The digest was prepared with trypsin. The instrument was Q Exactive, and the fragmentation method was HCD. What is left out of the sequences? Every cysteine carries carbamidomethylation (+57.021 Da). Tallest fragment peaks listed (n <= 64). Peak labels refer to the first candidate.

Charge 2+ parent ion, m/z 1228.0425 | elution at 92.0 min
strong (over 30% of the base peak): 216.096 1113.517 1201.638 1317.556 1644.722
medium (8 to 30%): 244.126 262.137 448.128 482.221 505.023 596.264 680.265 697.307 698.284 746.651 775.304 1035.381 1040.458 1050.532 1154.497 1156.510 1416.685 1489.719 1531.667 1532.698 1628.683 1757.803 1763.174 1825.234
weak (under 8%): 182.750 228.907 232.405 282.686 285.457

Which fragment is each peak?
262.137 is y_2 | 482.221 is y_4 | 596.264 is y_5 | 697.307 is y_6 | 1040.458 is y_9 | 1154.497 is y_10 | 1317.556 is y_11 | 1644.722 is y_14 | 1757.803 is y_15 | 216.096 is b_2 | 698.284 is b_6 | 244.126 is y_2-H2O | 680.265 is b_6-H2O

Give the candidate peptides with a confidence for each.
SQFDGYINNVYNNQTTNGYDK (99%)

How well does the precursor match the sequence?
The deviation from the calculated m/z of 1228.0435 is -0.8 ppm.

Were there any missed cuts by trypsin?
No site was missed.